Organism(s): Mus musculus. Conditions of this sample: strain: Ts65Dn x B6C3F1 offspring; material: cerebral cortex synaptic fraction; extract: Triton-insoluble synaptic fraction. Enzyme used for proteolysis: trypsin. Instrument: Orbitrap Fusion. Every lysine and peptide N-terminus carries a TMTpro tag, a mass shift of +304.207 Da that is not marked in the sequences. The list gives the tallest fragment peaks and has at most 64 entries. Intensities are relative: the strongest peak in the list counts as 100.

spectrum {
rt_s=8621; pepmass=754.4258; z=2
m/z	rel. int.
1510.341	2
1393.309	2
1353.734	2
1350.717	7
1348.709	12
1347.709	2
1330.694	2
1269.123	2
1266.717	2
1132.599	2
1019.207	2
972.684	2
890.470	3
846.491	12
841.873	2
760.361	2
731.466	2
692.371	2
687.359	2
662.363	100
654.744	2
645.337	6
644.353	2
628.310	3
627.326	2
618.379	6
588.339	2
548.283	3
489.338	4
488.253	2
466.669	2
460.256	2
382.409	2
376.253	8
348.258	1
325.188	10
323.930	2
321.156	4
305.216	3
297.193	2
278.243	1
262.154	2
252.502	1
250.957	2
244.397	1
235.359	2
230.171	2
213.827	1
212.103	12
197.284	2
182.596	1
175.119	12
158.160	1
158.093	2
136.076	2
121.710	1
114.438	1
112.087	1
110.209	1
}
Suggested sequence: ALELDPNLYR
Probability: 99%
Also possible: none
Elemental formula: C62[13C]7H111N15[15N]2O20 | Precursor error: +0.2 ppm | Share of listed intensity explained: 71% | Backbone bonds with an ion: 6 of 9 | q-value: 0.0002 | Observed mass: 1506.837 Da | Residues whose order the peaks leave open: P6-Y9
Annotated peaks: {"y5": 662.36, "b5": 846.49, "y1": 175.12, "PN internal": 212.10, "PNL internal": 325.19, "b1": 376.25, "b3": 618.38, "y5-NH3": 645.34, "y2-NH3": 321.16, "b2": 489.34, "y7": 890.47, "y4-NH3": 548.28, "tag ion": 305.22, "y1-NH3": 158.09, "b4": 731.47, "y9": 1132.60, "y6-NH3": 760.36, "immonium Y": 136.08, "PNLY internal": 488.25, "a1": 348.26, "immonium R-NH3": 112.09}